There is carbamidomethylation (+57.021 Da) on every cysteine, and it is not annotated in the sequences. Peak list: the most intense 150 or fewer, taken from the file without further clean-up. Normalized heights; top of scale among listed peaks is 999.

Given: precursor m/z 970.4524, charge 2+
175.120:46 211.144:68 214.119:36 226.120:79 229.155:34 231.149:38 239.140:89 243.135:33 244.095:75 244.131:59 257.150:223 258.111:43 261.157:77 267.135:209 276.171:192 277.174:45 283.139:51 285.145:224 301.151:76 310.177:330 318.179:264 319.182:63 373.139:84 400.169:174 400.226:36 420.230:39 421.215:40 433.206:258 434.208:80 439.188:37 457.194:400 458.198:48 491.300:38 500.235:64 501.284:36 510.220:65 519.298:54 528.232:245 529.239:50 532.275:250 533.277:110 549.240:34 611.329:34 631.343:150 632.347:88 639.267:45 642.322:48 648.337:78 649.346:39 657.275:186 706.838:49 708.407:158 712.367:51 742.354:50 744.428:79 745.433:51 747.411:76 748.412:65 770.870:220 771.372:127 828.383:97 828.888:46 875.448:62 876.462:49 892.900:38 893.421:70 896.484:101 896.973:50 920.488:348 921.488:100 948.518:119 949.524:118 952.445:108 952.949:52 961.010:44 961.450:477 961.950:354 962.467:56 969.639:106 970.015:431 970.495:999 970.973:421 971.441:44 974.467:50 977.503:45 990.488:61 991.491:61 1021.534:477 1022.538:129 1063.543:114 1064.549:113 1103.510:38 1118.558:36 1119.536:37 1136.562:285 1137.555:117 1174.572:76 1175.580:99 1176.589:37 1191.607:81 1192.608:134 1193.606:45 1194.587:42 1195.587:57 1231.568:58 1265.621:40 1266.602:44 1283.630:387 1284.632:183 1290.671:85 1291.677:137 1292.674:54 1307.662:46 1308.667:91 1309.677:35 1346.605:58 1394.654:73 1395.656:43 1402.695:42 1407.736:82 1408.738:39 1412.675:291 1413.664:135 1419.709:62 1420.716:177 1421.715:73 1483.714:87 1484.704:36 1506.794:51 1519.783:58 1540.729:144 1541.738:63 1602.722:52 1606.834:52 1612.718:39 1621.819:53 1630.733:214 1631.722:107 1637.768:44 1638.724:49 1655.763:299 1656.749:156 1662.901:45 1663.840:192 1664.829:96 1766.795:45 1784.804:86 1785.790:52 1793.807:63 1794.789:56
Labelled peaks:
* 310.177 = y2
* 708.407 = y5
* 920.488 = y7
* 1021.534 = y8
* 1136.562 = y9
* 1283.630 = y10
* 642.322 = y10++
* 1412.675 = y11
* 706.838 = y11++
* 1483.714 = y12
* 742.354 = y12++
* 1540.729 = y13
* 770.870 = y13++
* 1655.763 = y14
* 828.383 = y14++
* 1784.804 = y15
* 892.900 = y15++
* 285.145 = b2
* 400.169 = b3
* 457.194 = b4
* 528.232 = b5
* 657.275 = b6
* 1630.733 = b14
* 1793.807 = b15
* 1118.558 = y9-H2O
* 1119.536 = y9-NH3
* 1265.621 = y10-H2O
* 1266.602 = y10-NH3
* 1394.654 = y11-H2O
* 1638.724 = y14-NH3
* 1766.795 = y15-H2O
* 267.135 = b2-H2O
* 439.188 = b4-H2O
* 510.220 = b5-H2O
* 639.267 = b6-H2O
* 1612.718 = b14-H2O
* 257.150 = a2
* 500.235 = a5
* 961.450 = precursor-H2O++
* 243.135 = int. LE
* 244.095 = int. DGA
* 258.111 = int. GAE
* 373.139 = int. EDGA
* 458.198 = b4 isotope
* 529.239 = b5 isotope
* 771.372 = y13++ isotope
* 828.888 = y14++ isotope
* 921.488 = y7 isotope
* 961.950 = precursor-H2O++ isotope
* 1022.538 = y8 isotope
* 1284.632 = y10 isotope
* 1395.656 = y11-H2O isotope
* 1541.738 = y13 isotope
Likeliest peptide: [+42.0106]-IEDGAEFDTPDRLEYK [90%]
Modifications: acetylation on the N-terminus
Explained intensity: 46%
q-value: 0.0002
Protein: Farnesoic acid O-methyl transferase domain-containing protein (A0A8R2ALF6)
Neutral mass: 1938.890 Da

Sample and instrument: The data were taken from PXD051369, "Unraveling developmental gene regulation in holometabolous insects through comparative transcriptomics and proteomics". The sample was prepared from Bombyx mori. The sample: material: whole animal; time: pupa, day 3 post-pupation; stage: pupa. Digestion was done with trypsin. Fragmentation: HCD; instrument: Orbitrap Exploris 480.